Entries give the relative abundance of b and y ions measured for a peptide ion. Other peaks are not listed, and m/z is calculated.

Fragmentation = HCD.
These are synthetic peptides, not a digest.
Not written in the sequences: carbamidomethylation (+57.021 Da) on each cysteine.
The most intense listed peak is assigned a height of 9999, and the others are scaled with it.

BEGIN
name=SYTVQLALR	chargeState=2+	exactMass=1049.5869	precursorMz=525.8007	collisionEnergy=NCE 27
"m/z (Th)","Abundance","annotation"
"175.12","700","y1"
"251.10","4199","b2"
"288.20","1200","y2"
"300.70","500","y5 2+"
"350.23","500","y6 2+"
"352.15","2600","b3"
"359.24","2199","y3"
"400.75","500","y7 2+"
"451.22","300","b4"
"472.32","3300","y4"
"482.28","300","y8 2+"
"579.28","100","b5"
"600.38","8998","y5"
"692.36","100","b6"
"699.45","4599","y6"
"800.50","9999","y7"
END

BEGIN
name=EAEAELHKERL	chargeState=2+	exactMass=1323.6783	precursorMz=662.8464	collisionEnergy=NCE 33
"m/z (Th)","Abundance","annotation"
"201.09","6601","b2"
"288.20","2700","y2"
"330.13","9398","b3"
"341.70","2099","y5 2+"
"398.25","1999","y6 2+"
"401.17","7299","b4"
"417.25","3200","y3"
"462.77","1200","y7 2+"
"498.29","4499","y8 2+"
"530.21","3501","b5"
"545.34","5497","y4"
"562.81","1600","y9 2+"
"597.30","2400","b10 2+"
"598.33","3601","y10 2+"
"643.29","600","b6"
"682.40","9999","y5"
"780.35","700","b7"
"795.48","6098","y6"
"908.45","800","b8"
"924.53","4299","y7"
"995.56","5297","y8"
"1124.61","1800","y9"
"1195.64","300","y10"
END

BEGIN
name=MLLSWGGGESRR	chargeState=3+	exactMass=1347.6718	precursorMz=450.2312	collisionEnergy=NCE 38
"m/z (Th)","Abundance","annotation"
"175.12","5000","y1"
"209.63","800","y3 2+"
"245.13","3501","b2"
"302.66","200","y5 2+"
"331.17","600","y6 2+"
"358.22","600","b3"
"359.68","2900","y7 2+"
"418.25","1300","y3"
"452.72","5400","y8 2+"
"496.24","9999","y9 2+"
"552.78","9999","y10 2+"
"604.32","300","y5"
"609.32","2900","y11 2+"
"661.34","600","y6"
"718.36","2800","y7"
"904.44","500","y8"
"931.43","500","b9"
"991.47","600","y9"
END

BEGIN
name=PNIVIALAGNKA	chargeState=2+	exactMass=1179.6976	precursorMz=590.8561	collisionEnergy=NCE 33
"m/z (Th)","Abundance","annotation"
"212.10","9999","b2"
"218.15","862","y2"
"325.19","6376","b3"
"332.19","517","y3"
"379.23","1379","y8 2+"
"389.21","1723","y4"
"424.26","2585","b4"
"460.25","1723","y5"
"537.34","517","b5"
"573.34","1551","y6"
"608.38","1034","b6"
"644.37","2759","y7"
"757.46","3447","y8"
"856.53","2759","y9"
"969.61","1379","y10"
"1083.65","862","y11"
END

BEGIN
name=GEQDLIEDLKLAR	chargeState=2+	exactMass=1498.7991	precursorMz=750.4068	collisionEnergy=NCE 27
"m/z (Th)","Abundance","annotation"
"175.12","1300","y1"
"187.07","1899","b2"
"246.16","1400","y2"
"315.13","1500","b3"
"359.24","2099","y3"
"430.16","3401","b4"
"479.29","300","y8 2+"
"487.34","1500","y4"
"535.83","1600","y9 2+"
"543.24","4099","b5"
"593.35","1300","y10 2+"
"600.42","2700","y5"
"656.33","1600","b6"
"657.37","4299","y11 2+"
"715.45","3100","y6"
"721.90","500","y12 2+"
"785.37","400","b7"
"844.49","9999","y7"
"900.39","400","b8"
"957.57","8300","y8"
"1013.48","400","b9"
"1070.66","2400","y9"
"1141.57","100","b10"
"1185.68","2800","y10"
"1254.66","400","b11"
"1313.74","500","y11"
"1325.69","400","b12"
END

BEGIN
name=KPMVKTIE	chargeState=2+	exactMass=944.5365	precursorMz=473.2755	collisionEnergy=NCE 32
"m/z (Th)","Abundance","annotation"
"148.06","5113","y1"
"226.15","1477","b2"
"261.14","2614","y2"
"357.20","796","b3"
"362.19","455","y3"
"399.75","1136","b7 2+"
"409.23","7502","y7 2+"
"456.26","7841","b4"
"490.29","4772","y4"
"584.36","1932","b5"
"589.36","3751","y5"
"685.41","1705","b6"
"720.40","3524","y6"
"798.49","682","b7"
"817.45","9999","y7"
END

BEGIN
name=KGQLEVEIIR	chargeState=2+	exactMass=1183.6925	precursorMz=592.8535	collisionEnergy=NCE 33
"m/z (Th)","Abundance","annotation"
"175.12","2700","y1"
"186.12","1100","b2"
"288.20","700","y2"
"314.18","1300","b3"
"401.29","1600","y3"
"427.27","900","b4"
"500.30","100","y8 2+"
"530.33","2099","y4"
"556.31","600","b5"
"629.40","3899","y5"
"655.38","500","b6"
"758.44","5698","y6"
"784.42","800","b7"
"871.52","5297","y7"
"897.50","800","b8"
"999.58","1899","y8"
"1010.59","400","b9"
"1056.60","9999","y9"
END

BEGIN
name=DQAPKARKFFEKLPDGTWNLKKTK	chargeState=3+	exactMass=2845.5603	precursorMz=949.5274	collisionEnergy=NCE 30
"m/z (Th)","Abundance","annotation"
"147.11","400","y1"
"244.09","2700","b2"
"248.16","1000","y2"
"315.13","700","b3"
"376.26","1000","y3"
"504.35","600","y4"
"538.32","300","y9 2+"
"595.33","400","b10 2+"
"595.83","200","y10 2+"
"617.43","300","y5"
"644.36","1700","y11 2+"
"659.85","800","b11 2+"
"700.90","600","y12 2+"
"723.90","2800","b12 2+"
"731.48","200","y6"
"780.44","9999","b13 2+"
"828.96","600","b14 2+"
"829.47","400","y14 2+"
"886.48","1200","b15 2+"
"895.51","300","b8"
"917.56","300","y7"
"965.51","400","b17 2+"
"1075.63","1200","y9"
"1115.57","500","b19 2+"
"1172.12","400","b20 2+"
"1190.65","400","y10"
"1236.16","500","b21 2+"
"1266.73","800","y21 2+"
"1287.71","4099","y11"
"1300.21","200","b22 2+"
"1400.79","300","y12"
END